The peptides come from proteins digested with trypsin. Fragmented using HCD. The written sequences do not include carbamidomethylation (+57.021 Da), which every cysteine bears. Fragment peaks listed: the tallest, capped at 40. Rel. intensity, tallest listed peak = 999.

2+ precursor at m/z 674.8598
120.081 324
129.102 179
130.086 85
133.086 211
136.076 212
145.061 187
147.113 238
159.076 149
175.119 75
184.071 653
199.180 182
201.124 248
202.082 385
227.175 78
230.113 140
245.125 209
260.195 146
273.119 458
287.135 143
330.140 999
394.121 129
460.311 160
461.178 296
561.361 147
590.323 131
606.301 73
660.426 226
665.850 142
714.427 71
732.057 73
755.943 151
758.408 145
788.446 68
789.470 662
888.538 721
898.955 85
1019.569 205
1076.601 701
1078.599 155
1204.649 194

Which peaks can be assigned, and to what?
129.102 = y1-H2O | 130.086 = y1-NH3 | 145.061 = b1 | 147.113 = y1 | 184.071 = b2-H2O | 199.180 = int(LL-CO) | 201.124 = int(VT) | 202.082 = b2 | 227.175 = int(LL) | 245.125 = a3 | 260.195 = y2 | 273.119 = b3 | 330.140 = b4 | 460.311 = y4 | 461.178 = b5 | 561.361 = y5 | 660.426 = y6 | 665.850 = precursor-H2O++ | 789.470 = y7 | 888.538 = y8 | 1019.569 = y9 | 1076.601 = y10 | 1204.649 = y12

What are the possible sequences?
(carb)-TGAGMVEVTSLLK - secure

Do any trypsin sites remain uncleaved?
No missed cleavages.

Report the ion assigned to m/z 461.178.
At m/z 461.178: b5, corresponding to the first 5 residues (TGAGM), charge 1+.